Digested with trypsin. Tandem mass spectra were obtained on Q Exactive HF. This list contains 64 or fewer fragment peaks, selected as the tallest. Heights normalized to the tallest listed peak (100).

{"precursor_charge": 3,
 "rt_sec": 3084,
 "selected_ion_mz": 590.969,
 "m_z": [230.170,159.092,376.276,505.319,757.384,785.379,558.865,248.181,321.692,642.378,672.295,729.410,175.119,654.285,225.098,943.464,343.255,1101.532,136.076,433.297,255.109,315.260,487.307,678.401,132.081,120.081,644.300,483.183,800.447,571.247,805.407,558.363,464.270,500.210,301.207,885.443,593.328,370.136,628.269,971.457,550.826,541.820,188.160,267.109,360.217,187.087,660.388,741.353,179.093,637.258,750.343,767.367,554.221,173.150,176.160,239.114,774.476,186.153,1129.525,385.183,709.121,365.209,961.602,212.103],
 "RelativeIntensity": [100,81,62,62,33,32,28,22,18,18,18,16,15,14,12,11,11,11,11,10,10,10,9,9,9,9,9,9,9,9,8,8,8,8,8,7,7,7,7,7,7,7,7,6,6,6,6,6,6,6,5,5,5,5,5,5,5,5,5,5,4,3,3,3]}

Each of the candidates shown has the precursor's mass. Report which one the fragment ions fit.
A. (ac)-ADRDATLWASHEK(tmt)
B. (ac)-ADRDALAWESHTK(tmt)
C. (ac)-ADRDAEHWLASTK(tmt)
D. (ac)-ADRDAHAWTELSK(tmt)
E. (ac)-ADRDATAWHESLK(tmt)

Answer: A
The counts of b and y ions that match are 14 for A, 4 for B, 4 for C, 4 for D and 5 for E.

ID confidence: almost certain
Labelled peaks:
- imm. W, 159.092
- int. SH, 225.098
- cleaved tag, 230.170
- int. HE-CO, 239.114
- int. HE, 267.109
- y3++, 321.692
- y4++, 365.209
- y1+, 376.276
- b3+, 385.183
- b4-NH3+, 483.183
- y2-H2O+, 487.307
- b4+, 500.210
- y2+, 505.319
- b5-NH3+, 554.221
- b5+, 571.247
- y3+, 642.378
- a6+, 644.300
- b6-H2O+, 654.285
- b6+, 672.295
- y4+, 729.410
- a7+, 757.384
- b7-H2O+, 767.367
- b7+, 785.379
- y5+, 800.447
- a8+, 943.464
- b8+, 971.457
- a10+, 1101.532
- b10+, 1129.525